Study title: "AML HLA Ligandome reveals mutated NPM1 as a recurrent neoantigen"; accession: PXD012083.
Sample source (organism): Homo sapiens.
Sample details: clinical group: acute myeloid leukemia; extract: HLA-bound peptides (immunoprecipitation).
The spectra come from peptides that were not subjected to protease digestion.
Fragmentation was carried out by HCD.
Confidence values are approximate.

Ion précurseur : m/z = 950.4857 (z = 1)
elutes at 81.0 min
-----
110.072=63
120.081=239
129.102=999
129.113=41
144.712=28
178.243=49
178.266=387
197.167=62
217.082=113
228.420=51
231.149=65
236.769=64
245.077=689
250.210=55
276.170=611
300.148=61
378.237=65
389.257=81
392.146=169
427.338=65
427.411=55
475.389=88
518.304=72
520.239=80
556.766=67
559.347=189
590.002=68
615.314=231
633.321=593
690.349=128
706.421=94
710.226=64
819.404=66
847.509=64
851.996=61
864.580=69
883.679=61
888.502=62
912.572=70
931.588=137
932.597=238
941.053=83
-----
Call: DEFKIGEL
Confidence: 99%
Modifications: none
Theoretical neutral mass: 949.4757 Da
Explained intensity: 40%
Protein match: DNA-dependent protein kinase catalytic subunit (PRKDC, P78527)
Location: 145-152
Organism: Homo sapiens
Order not fixed by the main ion series: D1-E2
Interpreted peaks:
-----
110.072=63 (none)
120.081=239 (imm F)
129.102=999 (none)
129.113=41 (none)
144.712=28 (none)
178.243=49 (none)
178.266=387 (none)
197.167=62 (none)
217.082=113 (a2)
228.420=51 (none)
231.149=65 (none)
236.769=64 (none)
245.077=689 (b2)
250.210=55 (none)
276.170=611 (none)
300.148=61 (none)
378.237=65 (none)
389.257=81 (int FKI)
392.146=169 (b3)
427.338=65 (none)
427.411=55 (none)
475.389=88 (none)
518.304=72 (none)
520.239=80 (b4)
556.766=67 (none)
559.347=189 (y5)
590.002=68 (none)
615.314=231 (b5-18)
633.321=593 (b5)
690.349=128 (b6)
706.421=94 (y6)
710.226=64 (none)
819.404=66 (b7)
847.509=64 (none)
851.996=61 (none)
864.580=69 (none)
883.679=61 (none)
888.502=62 (none)
912.572=70 (none)
931.588=137 (none)
932.597=238 (none)
941.053=83 (none)
-----